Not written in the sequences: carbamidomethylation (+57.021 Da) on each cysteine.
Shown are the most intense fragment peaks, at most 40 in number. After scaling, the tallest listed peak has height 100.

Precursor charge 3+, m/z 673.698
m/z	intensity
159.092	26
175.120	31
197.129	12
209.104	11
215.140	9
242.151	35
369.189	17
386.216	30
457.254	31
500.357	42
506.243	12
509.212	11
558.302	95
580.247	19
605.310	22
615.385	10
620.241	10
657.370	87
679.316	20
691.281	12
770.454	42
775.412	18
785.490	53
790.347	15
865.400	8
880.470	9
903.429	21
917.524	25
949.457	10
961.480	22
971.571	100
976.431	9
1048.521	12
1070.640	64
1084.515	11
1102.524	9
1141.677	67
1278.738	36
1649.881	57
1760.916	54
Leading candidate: GALQGQDAHAVWIGDVLIR
How sure: almost certain, 99%
Mods: none
Calculated monoisotopic mass: 2018.0698 Da
Species: Streptomyces rimosus
Precursor neutral mass: 2018.072 Da
Labelled peaks:
159.092	26	immonium W
175.120	31	y1
197.129	12	none
209.104	11	internal-AH
215.140	9	none
242.151	35	b3
369.189	17	none
386.216	30	none
457.254	31	none
500.357	42	y4
506.243	12	none
509.212	11	none
558.302	95	none
580.247	19	none
605.310	22	none
615.385	10	y5
620.241	10	none
657.370	87	none
679.316	20	none
691.281	12	none
770.454	42	none
775.412	18	none
785.490	53	y7
790.347	15	none
865.400	8	none
880.470	9	y16-H2O++
903.429	21	none
917.524	25	none
949.457	10	b10
961.480	22	none
971.571	100	y8
976.431	9	none
1048.521	12	b11
1070.640	64	y9
1084.515	11	none
1102.524	9	none
1141.677	67	y10
1278.738	36	y11
1649.881	57	y15
1760.916	54	y16-NH3

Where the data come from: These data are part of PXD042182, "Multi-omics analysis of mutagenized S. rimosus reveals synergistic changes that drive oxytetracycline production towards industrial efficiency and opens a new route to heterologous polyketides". The sample comes from Streptomyces rimosus subsp. rimosus. Experimental condition: material: cells. Enzymatic digestion was performed using trypsin. Note that the instrument was Q Exactive HF. Fragment m/z values are singly charged equivalents where a charge could be assigned, and as recorded otherwise.